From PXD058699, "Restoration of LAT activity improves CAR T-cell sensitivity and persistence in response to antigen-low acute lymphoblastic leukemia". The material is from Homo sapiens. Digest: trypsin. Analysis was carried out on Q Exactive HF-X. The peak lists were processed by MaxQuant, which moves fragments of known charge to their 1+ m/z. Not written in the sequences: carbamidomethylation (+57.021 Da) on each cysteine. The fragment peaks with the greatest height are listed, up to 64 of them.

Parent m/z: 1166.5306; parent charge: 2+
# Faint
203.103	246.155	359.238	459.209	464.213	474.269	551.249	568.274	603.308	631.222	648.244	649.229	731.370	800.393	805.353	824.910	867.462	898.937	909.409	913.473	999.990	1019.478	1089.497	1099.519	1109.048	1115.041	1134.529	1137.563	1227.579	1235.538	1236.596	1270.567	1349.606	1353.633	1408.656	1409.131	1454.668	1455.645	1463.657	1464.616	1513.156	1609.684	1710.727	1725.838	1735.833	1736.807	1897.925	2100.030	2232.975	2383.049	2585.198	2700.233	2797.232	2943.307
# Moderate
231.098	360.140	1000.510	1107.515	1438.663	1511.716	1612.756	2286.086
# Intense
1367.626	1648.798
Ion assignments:
ion	m/z
y4	464.213
y7-NH3	805.353
y15++	824.910
b9-H3PO4	867.462
y8	909.409
y10-H2O	1089.497
y10	1107.515
y11	1270.567
y12-H2O	1349.606
y12	1367.626
y13	1438.663
y15	1648.798
y16	1735.833
ID: QLSS[+79.9663]TSPLAPYPTSQMVSSDR - toss-up, 45%; alternatively QLS[+79.9663]STSPLAPYPTSQMVSSDR - long shot, 20%; alternatively QLSST[+79.9663]SPLAPYPTSQMVSSDR - long shot, 20%; alternatively QLSSTS[+79.9663]PLAPYPTSQMVSSDR - long shot, 5%
Protein: CREB-regulated transcription coactivator 3 (CRTC3, Q6UUV7)
Position in protein: 408-428
Organism: Homo sapiens
Neutral mass: 2331.047 Da